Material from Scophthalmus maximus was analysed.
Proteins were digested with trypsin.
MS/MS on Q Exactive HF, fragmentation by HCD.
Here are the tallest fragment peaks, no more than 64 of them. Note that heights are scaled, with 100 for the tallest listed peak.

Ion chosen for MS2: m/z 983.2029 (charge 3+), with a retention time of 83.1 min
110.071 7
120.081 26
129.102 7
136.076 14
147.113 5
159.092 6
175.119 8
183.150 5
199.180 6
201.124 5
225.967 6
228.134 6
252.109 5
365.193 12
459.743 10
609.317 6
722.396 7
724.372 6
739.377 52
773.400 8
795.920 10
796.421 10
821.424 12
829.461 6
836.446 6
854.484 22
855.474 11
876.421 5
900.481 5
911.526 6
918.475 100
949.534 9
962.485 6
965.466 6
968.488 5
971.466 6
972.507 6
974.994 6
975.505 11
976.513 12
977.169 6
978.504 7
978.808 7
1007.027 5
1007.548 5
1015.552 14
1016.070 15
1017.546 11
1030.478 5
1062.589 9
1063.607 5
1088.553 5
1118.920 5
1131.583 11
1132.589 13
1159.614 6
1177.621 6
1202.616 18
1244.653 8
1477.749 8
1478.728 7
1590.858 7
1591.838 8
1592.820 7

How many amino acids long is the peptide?
26 residues.

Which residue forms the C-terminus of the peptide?
Lysine [K].

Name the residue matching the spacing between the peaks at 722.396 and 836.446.
They sit 114.050 apart, and that matches asparagine (N) (residue mass 114.043).

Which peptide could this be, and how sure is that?
HNLPFINILDENGLLINVPPPYLGM(+15.99)K (0.90)

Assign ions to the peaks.
110.071 = immonium H, 120.081 = immonium F, 129.102 = y1-H2O+, 136.076 = immonium Y, 147.113 = y1+, 228.134 = int(NL), 252.109 = b2+, 365.193 = b3+, 459.743 = y8++, 609.317 = b5+, 722.396 = b6+, 724.372 = y6+, 739.377 = b13++, 795.920 = b14++, 796.421 = b14++ 13C, 821.424 = y7+, 836.446 = b7+, 854.484 = y8-CH4SO+, 900.481 = b16-NH3++, 918.475 = y8+, 949.534 = b8+, 1015.552 = b18++, 1017.546 = y9+, 1131.583 = y10+, 1132.589 = y10+ 13C, 1159.614 = b10-H2O+, 1177.621 = b10+, 1244.653 = y11+, 1477.749 = b13+

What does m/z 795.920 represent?
m/z 795.920 = b14++; the first 14 residues (HNLPFINILDENGL), charge 2+.

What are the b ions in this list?
b2, b3, b5, b6, b7, b8, b10, b13, b14 and b18.

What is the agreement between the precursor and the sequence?
Referenced to the computed m/z of 983.1965, the error is +6.5 ppm.

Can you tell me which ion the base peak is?
The peak at m/z 918.475 belongs to y8+, i.e. the last 8 residues (PPPYLGMK), charge 1+.